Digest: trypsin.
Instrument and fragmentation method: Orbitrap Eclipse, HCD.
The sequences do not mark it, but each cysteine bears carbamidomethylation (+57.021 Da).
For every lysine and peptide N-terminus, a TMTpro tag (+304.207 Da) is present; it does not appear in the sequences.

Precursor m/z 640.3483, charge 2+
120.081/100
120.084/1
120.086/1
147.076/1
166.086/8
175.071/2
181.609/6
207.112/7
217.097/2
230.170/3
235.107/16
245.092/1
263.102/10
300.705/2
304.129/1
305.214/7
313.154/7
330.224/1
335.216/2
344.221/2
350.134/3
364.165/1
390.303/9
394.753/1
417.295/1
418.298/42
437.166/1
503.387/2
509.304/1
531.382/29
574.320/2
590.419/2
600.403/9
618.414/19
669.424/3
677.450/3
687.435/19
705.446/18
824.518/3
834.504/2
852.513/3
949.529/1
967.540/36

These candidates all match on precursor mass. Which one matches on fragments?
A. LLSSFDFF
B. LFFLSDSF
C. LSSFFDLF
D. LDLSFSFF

A, that is, LLSSFDFF.

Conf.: very strong
Annotation: y1 (166.086), y2 (313.154), b1 (418.298), b2 (531.382), b3 (618.414), b4 (705.446), b5 (852.513), b6 (967.540), b3-H2O (600.403), b4-H2O (687.435), b5-H2O (834.504), b6-H2O (949.529), a1 (390.303), a2 (503.387), a3 (590.419), a4 (677.450), a5 (824.518), int(SS-CO) (147.076), int(SS) (175.071), int(SF-CO) (207.112), int(SF-H2O) (217.097), int(SF) (235.107), int(FD) (263.102), int(SFD) (350.134), int(SSFD) (437.166), imm. F (120.081), tag ion (305.214)